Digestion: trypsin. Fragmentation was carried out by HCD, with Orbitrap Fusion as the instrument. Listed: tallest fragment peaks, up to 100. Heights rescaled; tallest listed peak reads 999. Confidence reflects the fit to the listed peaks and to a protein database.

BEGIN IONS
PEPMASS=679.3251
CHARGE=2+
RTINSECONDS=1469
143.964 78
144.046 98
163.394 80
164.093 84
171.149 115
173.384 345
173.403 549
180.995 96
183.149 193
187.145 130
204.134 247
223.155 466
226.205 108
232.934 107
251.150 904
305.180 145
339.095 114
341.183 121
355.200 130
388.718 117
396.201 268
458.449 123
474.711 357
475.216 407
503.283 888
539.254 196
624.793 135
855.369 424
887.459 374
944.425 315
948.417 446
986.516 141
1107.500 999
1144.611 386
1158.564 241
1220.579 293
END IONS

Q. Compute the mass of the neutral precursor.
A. 1356.636 Da, found by subtracting 1.00728 from the m/z and multiplying the difference by 2.

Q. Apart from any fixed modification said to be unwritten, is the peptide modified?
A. No, nothing to report.

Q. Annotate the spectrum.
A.
| m/z | ion |
|---|---|
| 204.134 | y2 |
| 223.155 | a2 |
| 251.150 | b2 |
| 305.180 | y3 |
| 396.201 | b3-H2O |
| 503.283 | y5 |
| 855.369 | b6 |
| 944.425 | y8 |
| 1107.500 | y9 |
| 1220.579 | y10 |

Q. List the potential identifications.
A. HLYYYDPTTGK (prob. 99%)

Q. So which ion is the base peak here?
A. Ion: y9. m/z: 1107.500. Corresponds to the last 9 residues (YYYDPTTGK), charge 1+.

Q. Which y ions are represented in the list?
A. y2, y3, y5, y8, y9 and y10.

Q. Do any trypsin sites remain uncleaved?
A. No.

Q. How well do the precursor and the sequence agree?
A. Computed m/z 679.3248, giving +0.5 ppm error.